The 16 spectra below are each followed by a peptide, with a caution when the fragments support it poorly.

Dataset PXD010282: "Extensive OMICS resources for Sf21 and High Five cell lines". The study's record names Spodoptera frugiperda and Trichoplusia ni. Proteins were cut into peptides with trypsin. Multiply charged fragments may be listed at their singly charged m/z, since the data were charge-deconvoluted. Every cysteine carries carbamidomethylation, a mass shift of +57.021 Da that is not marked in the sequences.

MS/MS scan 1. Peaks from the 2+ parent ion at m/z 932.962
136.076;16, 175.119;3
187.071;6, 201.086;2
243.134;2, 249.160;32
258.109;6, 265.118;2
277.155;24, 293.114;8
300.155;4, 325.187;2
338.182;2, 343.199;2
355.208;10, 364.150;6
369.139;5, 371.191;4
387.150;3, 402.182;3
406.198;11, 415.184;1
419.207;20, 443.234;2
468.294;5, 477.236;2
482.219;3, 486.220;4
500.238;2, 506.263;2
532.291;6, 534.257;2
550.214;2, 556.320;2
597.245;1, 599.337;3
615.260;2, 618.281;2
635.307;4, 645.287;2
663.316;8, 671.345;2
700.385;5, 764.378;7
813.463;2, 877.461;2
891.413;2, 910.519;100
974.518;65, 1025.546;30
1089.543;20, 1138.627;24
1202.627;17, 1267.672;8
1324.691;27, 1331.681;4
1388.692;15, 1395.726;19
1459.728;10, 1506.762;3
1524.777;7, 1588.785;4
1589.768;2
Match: LYEAGELDPLTMLPM[+15.9949]R
Estimated probability: 0.99
Alternatives: none
Elemental formula: C82H133N19O26S2 | Backbone bonds with an ion: 12 of 15 | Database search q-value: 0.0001 | Precursor neutral mass: 1863.909 Da | Residues whose order the peaks leave open: L1-Y2, T11-M12, P14-M15
What each peak is:
910.519 y(8)-CH4SO
974.518 y(8)
249.160 a(2)
1025.546 y(9)-CH4SO
1324.691 y(12)-CH4SO
1138.627 y(10)-CH4SO
277.155 b(2)
1089.543 y(9)
419.207 y(3)
1395.726 y(13)-CH4SO
1202.627 y(10)
136.076 immonium Y
1388.692 y(12)
406.198 b(3)
1459.728 y(13)
355.208 y(3)-CH4SO
1267.672 y(11)-CH4SO
293.114 int(YE)
1524.777 y(14)-CH4SO
764.378 y(6)
187.071 int(GE)
258.109 int(EAG)
364.150 int(YEA)
532.291 y(4)
468.294 y(4)-CH4SO
700.385 y(6)-CH4SO
1588.785 y(14)
300.155 int(GEL)
371.191 int(AGEL)
1331.681 y(11)
175.119 y(1)
387.150 int(EAGE)
599.337 y(5)-CH4SO
402.182 y(3)-NH3
534.257 b(5)
201.086 int(EA)
556.320 int(PLTML)
477.236 b(4)
265.118 int(YE-CO)
891.413 b(8)
877.461 y(7)
813.463 y(7)-CH4SO
506.263 a(5)
243.134 int(EL)
645.287 b(6)-H2O
443.234 int(PLTM)
415.184 int(GELD)

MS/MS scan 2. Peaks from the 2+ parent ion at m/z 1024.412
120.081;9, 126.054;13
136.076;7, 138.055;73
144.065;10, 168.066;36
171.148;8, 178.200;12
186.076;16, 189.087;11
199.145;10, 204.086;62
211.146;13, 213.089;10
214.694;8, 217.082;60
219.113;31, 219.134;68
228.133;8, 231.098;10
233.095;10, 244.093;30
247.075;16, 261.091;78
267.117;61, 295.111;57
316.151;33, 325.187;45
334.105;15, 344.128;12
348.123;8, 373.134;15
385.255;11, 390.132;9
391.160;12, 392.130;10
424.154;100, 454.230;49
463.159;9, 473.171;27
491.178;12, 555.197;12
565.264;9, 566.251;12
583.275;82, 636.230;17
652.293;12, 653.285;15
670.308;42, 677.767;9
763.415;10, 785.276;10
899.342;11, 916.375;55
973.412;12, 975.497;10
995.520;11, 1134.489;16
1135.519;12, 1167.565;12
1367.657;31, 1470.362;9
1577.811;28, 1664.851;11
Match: YMEMETEPLNEESMDTV
Estimated probability: 0.90
Alternatives: none
Elemental formula: C84H130N18O35S3 | Backbone bonds with an ion: 6 of 16 | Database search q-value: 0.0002 | Protein's organism: Trichoplusia ni | Precursor neutral mass: 2046.809 Da | Residues whose order the peaks leave open: Y1-M2, E5-T6, P8-D15, T16-V17
What each peak is:
424.154 b(3)
583.275 int(PLNEE)
219.134 y(2)
267.117 a(2)
295.111 b(2)
454.230 int(EPLN)
325.187 int(PLN)
670.308 int(PLNEES)
316.151 y(3)-H2O
1134.489 y(10)
334.105 int(SMD)
373.134 int(NEE)
555.197 b(4)
491.178 int(EMET)
392.130 int(MEM)
785.276 b(6)
390.132 int(EME)
348.123 int(ESM)
136.076 immonium Y

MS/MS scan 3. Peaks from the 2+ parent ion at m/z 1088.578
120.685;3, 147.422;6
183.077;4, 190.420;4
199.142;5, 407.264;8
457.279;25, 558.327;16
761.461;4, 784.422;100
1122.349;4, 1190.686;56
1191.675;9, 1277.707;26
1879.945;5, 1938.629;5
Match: VVEAGNSEISPPLVPETPNVK
Estimated probability: 0.90
Alternatives: none
Elemental formula: C96H158N24O33 | Backbone bonds with an ion: 6 of 20 | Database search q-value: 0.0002 | Protein's organism: Trichoplusia ni | Precursor neutral mass: 2175.141 Da | Residues whose order the peaks leave open: E3-I9, P11-V14, P15-E16, P18-K21
What each peak is:
784.422 y(7)
1190.686 y(11)
1277.707 y(12)
457.279 y(4)
558.327 y(5)
407.264 int(PPLV)
199.142 b(2)

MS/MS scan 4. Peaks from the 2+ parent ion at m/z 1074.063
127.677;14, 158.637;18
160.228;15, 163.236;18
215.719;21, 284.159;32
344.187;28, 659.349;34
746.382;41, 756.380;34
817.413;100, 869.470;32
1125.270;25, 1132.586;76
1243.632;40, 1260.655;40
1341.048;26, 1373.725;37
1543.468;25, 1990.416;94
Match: SLTELETLQTTIASGVQNNK
Estimated probability: 0.90
Alternatives: none
Elemental formula: C90H155N25O35 | Backbone bonds with an ion: 6 of 19 | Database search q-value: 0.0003 | Precursor neutral mass: 2146.111 Da | Residues whose order the peaks leave open: S1-T7, T10-I12, G15-K20
What each peak is:
817.413 y(8)
1132.586 y(11)
746.382 y(7)
1243.632 y(12)-NH3
1260.655 y(12)
1373.725 y(13)
659.349 y(6)
756.380 b(7)-H2O
869.470 b(8)-H2O
284.159 b(3)-H2O

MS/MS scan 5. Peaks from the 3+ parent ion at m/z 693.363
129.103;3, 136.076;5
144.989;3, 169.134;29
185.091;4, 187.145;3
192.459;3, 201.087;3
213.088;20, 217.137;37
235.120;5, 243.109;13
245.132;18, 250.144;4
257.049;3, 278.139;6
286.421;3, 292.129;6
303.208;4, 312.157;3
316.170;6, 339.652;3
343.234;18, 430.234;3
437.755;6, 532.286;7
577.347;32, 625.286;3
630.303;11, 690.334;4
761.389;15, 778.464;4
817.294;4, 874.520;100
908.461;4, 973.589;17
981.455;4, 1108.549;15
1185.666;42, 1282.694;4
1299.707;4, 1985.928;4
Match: LMAATYQNPDVPSLPHPVK
Estimated probability: 0.90
Alternatives: none
Elemental formula: C94H148N24O27S | Backbone bonds with an ion: 8 of 18 | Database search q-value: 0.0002 | Protein's organism: Trichoplusia ni | Precursor neutral mass: 2077.067 Da | Residues whose order the peaks leave open: L1-M2, A4-Q7, P9-D10, P12-L14, P15-H16, P17-K19
What each peak is:
874.520 y(8)
1185.666 y(11)
217.137 a(2)
577.347 y(5)
213.088 int(PD)
245.132 b(2)
343.234 y(3)
973.589 y(9)
243.109 int(QN)
532.286 int(PSLPH)
316.170 b(3)
292.129 int(YQ)
235.120 int(PH)
136.076 immonium Y
185.091 int(PS)
1299.707 y(12)
312.157 int(PDV)
129.103 y(1)-H2O

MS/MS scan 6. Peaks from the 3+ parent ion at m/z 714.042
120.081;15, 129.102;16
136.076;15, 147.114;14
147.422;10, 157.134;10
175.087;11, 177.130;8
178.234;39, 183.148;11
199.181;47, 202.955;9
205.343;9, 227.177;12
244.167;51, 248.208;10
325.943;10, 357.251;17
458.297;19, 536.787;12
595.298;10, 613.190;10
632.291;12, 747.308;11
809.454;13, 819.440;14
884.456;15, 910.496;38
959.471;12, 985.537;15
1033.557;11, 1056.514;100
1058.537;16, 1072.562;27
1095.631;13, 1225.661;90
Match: ILM[+15.9949]EAQNVMALTHVDTPLK
Estimated probability: 0.90
Alternatives: none
Elemental formula: C93H158N24O29S2 | Backbone bonds with an ion: 8 of 18 | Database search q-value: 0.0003 | Precursor neutral mass: 2139.104 Da | Residues whose order the peaks leave open: M3-E4, A5-V8, M9-L11, H13-D15, P17-L18
What each peak is:
1225.661 y(11)
199.181 a(2)
910.496 y(8)
458.297 y(4)
357.251 y(3)
129.102 y(1)-H2O
819.440 y(15)++
147.114 y(1)
809.454 y(7)
227.177 b(2)

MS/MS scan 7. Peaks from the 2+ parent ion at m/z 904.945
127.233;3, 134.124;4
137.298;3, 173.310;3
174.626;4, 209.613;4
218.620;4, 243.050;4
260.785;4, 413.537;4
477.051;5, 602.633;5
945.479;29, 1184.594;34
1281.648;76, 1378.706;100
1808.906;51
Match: GGSTGAPPPAAPAMIEQEK
Estimated probability: 0.60
Alternatives: other (prob. 0.40)
Precursor neutral mass: 1807.875 Da
What each peak is:
1378.706 y(13)
1281.648 y(12)
1184.594 y(11)
945.479 y(8)

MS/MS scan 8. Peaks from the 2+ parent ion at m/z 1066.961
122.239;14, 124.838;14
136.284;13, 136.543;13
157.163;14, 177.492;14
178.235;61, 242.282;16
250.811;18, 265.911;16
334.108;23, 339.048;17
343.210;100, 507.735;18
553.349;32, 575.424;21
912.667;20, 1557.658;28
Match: SMDLESDSNNNGDSNPLPAR
Estimated probability: 0.60
Alternatives: other (prob. 0.40)
Precursor neutral mass: 2131.907 Da
What each peak is:
343.210 y(3)
553.349 y(5)
1557.658 y(15)
334.108 b(3)

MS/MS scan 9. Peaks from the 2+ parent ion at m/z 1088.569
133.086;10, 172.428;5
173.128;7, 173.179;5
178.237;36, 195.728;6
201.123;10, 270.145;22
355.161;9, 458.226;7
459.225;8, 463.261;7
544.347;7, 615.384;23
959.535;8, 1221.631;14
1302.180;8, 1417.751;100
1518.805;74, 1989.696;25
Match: SISVDGVTPVFDNMVAQGLVK
Estimated probability: 0.90
Alternatives: none
Elemental formula: C96H158N24O31S | Backbone bonds with an ion: 7 of 20 | Precursor neutral mass: 2175.123 Da | Residues whose order the peaks leave open: S1-I2, S3-V7, P9-V10, F11-D12, N13-V15, Q17-K21
What each peak is:
1417.751 y(13)
1518.805 y(14)
615.384 y(6)
270.145 b(3)-H2O
1221.631 y(11)
201.123 b(2)
959.535 y(9)
459.225 int(PVFD)
173.128 a(2)
544.347 y(5)

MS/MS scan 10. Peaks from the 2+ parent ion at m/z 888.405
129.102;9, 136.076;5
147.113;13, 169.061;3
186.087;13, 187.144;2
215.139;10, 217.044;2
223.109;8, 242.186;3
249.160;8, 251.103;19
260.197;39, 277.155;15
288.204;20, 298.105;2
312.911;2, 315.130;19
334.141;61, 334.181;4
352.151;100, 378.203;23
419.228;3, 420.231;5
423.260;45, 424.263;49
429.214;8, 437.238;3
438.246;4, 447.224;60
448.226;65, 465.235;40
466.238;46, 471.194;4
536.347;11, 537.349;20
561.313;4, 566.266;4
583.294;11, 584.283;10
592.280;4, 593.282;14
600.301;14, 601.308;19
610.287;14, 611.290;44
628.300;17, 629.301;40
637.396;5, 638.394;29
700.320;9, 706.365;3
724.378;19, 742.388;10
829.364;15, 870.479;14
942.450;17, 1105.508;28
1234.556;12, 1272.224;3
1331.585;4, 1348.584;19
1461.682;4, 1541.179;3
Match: GQEINEYIECHDIR
Estimated probability: 0.90
Alternatives: none
Elemental formula: C74H114N22O27S | Backbone bonds with an ion: 9 of 13 | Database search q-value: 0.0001 | Protein's organism: Trichoplusia ni | Precursor neutral mass: 1774.795 Da | Residues whose order the peaks leave open: G1-Q2, C10-D12, I13-R14
What each peak is:
1105.508 y(8)
288.204 y(2)
1348.584 y(10)
315.130 b(3)
942.450 y(7)
829.364 y(6)
186.087 b(2)
1234.556 y(9)
700.320 y(5)
136.076 immonium Y
1461.682 y(11)
169.061 b(2)-NH3
298.105 b(3)-NH3

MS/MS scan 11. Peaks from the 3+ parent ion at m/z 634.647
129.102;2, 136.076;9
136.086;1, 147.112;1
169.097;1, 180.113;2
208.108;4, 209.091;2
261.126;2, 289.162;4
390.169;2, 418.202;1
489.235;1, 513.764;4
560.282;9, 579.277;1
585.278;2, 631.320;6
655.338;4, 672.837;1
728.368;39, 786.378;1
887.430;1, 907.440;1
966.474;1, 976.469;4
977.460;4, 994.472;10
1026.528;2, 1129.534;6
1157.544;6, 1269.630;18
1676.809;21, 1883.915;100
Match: QPYGRPPQSYPAAAEGGR
Estimated probability: 0.90
Alternatives: none
Elemental formula: C83H124N26O26 | Backbone bonds with an ion: 8 of 17 | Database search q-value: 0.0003 | Protein's organism: Trichoplusia ni | Precursor neutral mass: 1900.919 Da | Residues whose order the peaks leave open: Y3-Y10, G16-R18
What each peak is:
728.368 y(8)
1676.809 y(16)
994.472 b(9)-NH3
136.076 immonium Y
560.282 y(6)
1157.544 b(10)-NH3
631.320 y(7)
289.162 y(3)
208.108 b(2)-H2O
585.278 b(5)-NH3
209.091 b(2)-NH3
418.202 y(4)
887.430 y(17)++
907.440 b(8)-NH3
489.235 y(5)
579.277 b(10)-NH3++
169.097 int(PA)

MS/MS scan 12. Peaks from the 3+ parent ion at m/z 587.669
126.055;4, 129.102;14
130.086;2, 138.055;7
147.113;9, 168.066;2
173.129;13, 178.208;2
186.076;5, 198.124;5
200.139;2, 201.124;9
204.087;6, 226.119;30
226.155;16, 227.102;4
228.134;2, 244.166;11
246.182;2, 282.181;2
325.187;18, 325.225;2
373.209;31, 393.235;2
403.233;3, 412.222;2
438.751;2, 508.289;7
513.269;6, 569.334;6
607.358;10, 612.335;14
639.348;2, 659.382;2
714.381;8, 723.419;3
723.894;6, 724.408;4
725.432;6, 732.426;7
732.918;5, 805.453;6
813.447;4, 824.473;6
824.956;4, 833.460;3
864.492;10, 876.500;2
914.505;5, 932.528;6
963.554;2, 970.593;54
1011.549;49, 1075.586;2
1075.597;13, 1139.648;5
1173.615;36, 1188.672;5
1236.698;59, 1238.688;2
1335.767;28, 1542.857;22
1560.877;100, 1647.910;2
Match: LSPQVPKPTVNNIPEK
Estimated probability: 0.95
Alternatives: none
Elemental formula: C79H133N21O24 | Backbone bonds with an ion: 10 of 15 | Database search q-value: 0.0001 | Protein's organism: Trichoplusia ni | Precursor neutral mass: 1759.985 Da | Residues whose order the peaks leave open: P3-Q4, P8-T9, N11-I13, P14-E15
What each peak is:
1560.877 y(14)
1236.698 y(11)
1011.549 y(9)
373.209 y(3)
226.119 int(PQ)
1335.767 y(12)
1542.857 y(14)-H2O
325.187 int(PQV)
226.155 int(PK)
129.102 y(1)-H2O
173.129 a(2)
201.124 b(2)
147.113 y(1)
714.381 y(6)
198.124 int(PQ-CO)
1139.648 y(10)
227.102 int(PE)
813.447 y(7)
1647.910 y(15)
325.225 int(VPK)
200.139 int(QV-CO)
639.348 int(PTVNNI)
412.222 int(SPQV)
659.382 y(12)-H2O++
130.086 y(1)-NH3
228.134 int(QV)

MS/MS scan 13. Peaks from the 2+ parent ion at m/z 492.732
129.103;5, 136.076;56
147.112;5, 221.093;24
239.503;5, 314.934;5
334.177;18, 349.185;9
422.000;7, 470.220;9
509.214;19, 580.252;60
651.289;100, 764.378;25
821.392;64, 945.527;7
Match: YGLAACSSR
Estimated probability: 0.99
Alternatives: none
Elemental formula: C40H65N13O14S | Backbone bonds with an ion: 6 of 8 | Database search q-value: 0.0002 | Protein's organism: Trichoplusia ni | Precursor neutral mass: 983.449 Da | Residues whose order the peaks leave open: S7-R9
What each peak is:
651.289 y(6)
821.392 y(8)
580.252 y(5)
136.076 immonium Y
764.378 y(7)
221.093 b(2)
509.214 y(4)
334.177 b(3)
349.185 y(3)

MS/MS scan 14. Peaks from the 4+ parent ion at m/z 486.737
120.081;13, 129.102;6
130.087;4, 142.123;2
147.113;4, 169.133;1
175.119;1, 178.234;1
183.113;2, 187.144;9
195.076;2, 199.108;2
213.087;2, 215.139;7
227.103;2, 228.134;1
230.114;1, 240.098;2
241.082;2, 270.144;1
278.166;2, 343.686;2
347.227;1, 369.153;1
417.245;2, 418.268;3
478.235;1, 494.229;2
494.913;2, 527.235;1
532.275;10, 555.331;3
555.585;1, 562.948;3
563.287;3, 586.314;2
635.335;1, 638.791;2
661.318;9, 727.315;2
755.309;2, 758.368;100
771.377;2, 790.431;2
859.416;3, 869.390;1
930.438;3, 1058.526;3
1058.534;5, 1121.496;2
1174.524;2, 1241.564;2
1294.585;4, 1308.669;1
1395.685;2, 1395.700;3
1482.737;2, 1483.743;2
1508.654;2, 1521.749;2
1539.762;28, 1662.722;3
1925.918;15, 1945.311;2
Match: QEFGSSHIKDEMHATVK
Estimated probability: 0.99
Alternatives: none
Elemental formula: C83H130N24O28S | Backbone bonds with an ion: 13 of 16 | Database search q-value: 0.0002 | Protein's organism: Trichoplusia ni | Precursor neutral mass: 1942.919 Da | Residues whose order the peaks leave open: Q1-E2, D10-E11, T15-V16
What each peak is:
1539.762 y(14)
120.081 immonium F
129.102 y(1)-H2O
147.113 y(1)
130.087 y(1)-NH3
930.438 y(8)
418.268 y(4)
563.287 y(15)+++ isotope
1058.526 y(9)
555.331 y(5)
1395.700 y(12)
562.948 y(15)+++
1241.564 b(11)-NH3
755.309 b(7)-H2O
494.913 y(13)+++
1483.743 y(13) isotope
278.166 y(5)++
586.314 y(10)++
1521.749 y(14)-H2O
1508.654 b(13)-H2O
241.082 b(2)-NH3
1482.737 y(13)
343.686 y(6)++
240.098 b(2)-H2O
230.114 a(2)
869.390 b(8)-NH3
369.153 int(GSSH)
1308.669 y(11)
347.227 y(3)

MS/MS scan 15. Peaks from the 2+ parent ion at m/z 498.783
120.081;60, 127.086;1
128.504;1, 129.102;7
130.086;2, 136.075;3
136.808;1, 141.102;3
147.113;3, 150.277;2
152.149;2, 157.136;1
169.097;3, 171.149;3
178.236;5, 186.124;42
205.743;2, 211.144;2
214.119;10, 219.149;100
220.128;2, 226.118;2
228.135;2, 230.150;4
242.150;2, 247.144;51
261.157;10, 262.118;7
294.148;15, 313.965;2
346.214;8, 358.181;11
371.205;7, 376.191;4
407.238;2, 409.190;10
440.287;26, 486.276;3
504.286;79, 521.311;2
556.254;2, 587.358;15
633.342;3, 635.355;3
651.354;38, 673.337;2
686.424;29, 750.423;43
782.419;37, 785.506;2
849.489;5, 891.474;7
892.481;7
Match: FVVFPLM[+15.9949]K
Estimated probability: 0.99
Alternatives: none
Elemental formula: C50H77N9O10S | Backbone bonds with an ion: 7 of 7 | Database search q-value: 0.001 | Protein's organism: Trichoplusia ni | Precursor neutral mass: 995.551 Da | Residues whose order the peaks leave open: none
What each peak is:
219.149 a(2)
504.286 y(4)
120.081 immonium F
247.144 b(2)
750.423 y(6)
651.354 y(5)
686.424 y(6)-CH4SO
440.287 y(4)-CH4SO
294.148 y(2)
587.358 y(5)-CH4SO
358.181 int(PLM[+15.9949])
346.214 b(3)
129.102 y(1)-H2O
849.489 y(7)
230.150 y(2)-CH4SO
147.113 y(1)
486.276 y(4)-H2O
407.238 y(3)
130.086 y(1)-NH3
211.144 int(PL)

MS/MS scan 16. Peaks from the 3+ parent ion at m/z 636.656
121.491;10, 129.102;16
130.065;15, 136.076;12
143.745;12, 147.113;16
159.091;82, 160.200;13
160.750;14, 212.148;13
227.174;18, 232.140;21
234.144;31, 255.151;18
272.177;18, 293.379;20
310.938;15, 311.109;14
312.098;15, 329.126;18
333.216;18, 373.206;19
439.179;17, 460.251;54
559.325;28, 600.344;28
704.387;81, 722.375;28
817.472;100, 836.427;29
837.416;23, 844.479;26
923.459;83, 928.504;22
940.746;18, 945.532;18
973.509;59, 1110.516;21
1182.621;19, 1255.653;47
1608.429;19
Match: TGLTPLMEAASGGYVEVGR
Estimated probability: 0.90
Alternatives: none
Elemental formula: C82H134N22O28S | Backbone bonds with an ion: 7 of 18 | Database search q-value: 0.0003 | Precursor neutral mass: 1906.946 Da | Residues whose order the peaks leave open: T1-T4, P5-A10, E16-V17, G18-R19
What each peak is:
923.459 y(9)
460.251 y(4)
836.427 y(8)
722.375 y(6)
559.325 y(5)
232.140 y(2)
373.206 b(4)
136.076 immonium Y